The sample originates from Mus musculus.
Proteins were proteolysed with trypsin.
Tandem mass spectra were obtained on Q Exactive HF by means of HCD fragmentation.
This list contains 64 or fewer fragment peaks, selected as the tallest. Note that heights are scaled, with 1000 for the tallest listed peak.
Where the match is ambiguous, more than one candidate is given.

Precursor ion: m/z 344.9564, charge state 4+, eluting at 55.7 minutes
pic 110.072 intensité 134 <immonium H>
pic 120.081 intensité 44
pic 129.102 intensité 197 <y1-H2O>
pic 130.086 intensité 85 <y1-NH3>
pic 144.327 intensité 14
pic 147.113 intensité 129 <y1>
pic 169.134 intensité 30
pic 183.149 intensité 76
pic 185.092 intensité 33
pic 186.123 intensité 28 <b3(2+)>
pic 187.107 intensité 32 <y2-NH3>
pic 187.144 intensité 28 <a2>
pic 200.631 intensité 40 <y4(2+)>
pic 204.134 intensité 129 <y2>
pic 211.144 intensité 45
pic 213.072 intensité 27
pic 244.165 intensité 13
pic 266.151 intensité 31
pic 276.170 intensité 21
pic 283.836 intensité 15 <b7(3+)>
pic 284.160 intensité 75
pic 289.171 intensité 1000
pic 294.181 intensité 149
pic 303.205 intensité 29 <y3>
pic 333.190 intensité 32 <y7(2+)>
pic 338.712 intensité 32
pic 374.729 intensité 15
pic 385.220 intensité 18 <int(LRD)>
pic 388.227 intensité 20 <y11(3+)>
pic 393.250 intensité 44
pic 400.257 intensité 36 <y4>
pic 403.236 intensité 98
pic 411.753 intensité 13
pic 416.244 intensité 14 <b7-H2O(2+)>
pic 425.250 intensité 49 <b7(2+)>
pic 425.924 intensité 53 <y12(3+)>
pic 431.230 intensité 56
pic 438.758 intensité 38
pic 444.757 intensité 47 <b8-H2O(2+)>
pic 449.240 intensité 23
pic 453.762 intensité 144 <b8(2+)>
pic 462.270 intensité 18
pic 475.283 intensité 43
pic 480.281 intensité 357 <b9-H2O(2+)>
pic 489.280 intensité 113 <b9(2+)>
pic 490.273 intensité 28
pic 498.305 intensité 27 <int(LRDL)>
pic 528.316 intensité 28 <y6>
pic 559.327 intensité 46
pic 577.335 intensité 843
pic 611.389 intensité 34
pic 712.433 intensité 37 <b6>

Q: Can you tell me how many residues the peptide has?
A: The peptide is 13 residues long.

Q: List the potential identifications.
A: TLRDLIHGAPVGK
Probability correct: 0.99
Alternative assignments: -

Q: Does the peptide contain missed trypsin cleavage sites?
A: Missed cleavages: 1; C-terminal to R3.

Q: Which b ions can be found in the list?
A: b3, b6, b7, b8 and b9.

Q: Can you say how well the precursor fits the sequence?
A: Calculated m/z: 344.9557; error: +2.1 ppm.

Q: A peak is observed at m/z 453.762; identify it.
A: The ion at m/z 453.762 is b8(2+), corresponding to the first 8 residues (TLRDLIHG), charge 2+.